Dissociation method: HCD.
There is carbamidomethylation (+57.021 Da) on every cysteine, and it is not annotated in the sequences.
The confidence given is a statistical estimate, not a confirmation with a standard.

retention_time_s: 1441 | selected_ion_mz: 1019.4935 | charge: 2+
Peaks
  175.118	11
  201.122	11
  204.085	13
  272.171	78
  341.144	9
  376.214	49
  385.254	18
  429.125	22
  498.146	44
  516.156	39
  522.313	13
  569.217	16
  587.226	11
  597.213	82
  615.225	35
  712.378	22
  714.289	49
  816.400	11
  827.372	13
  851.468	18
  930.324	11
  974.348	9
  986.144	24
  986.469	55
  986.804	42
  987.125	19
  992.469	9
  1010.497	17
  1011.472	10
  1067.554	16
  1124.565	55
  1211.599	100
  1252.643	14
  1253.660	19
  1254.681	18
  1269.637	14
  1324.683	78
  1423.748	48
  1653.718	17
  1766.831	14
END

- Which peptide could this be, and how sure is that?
  (pyro)-QDSDSVVLSGTDSELHIPR
Match probability: 99%
Other possibilities: n/a

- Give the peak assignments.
  * 175.118 = y1
* 201.122 = int(LS)
* 272.171 = y2
* 385.254 = y3
* 429.125 = b4
* 498.146 = b5-H2O
* 516.156 = b5
* 522.313 = y4
* 587.226 = a6
* 597.213 = b6-H2O
* 615.225 = b6
* 712.378 = y13++
* 714.289 = b7
* 827.372 = b8
* 851.468 = y7
* 1124.565 = y10
* 1211.599 = y11
* 1324.683 = y12
* 1423.748 = y13
* 1653.718 = b16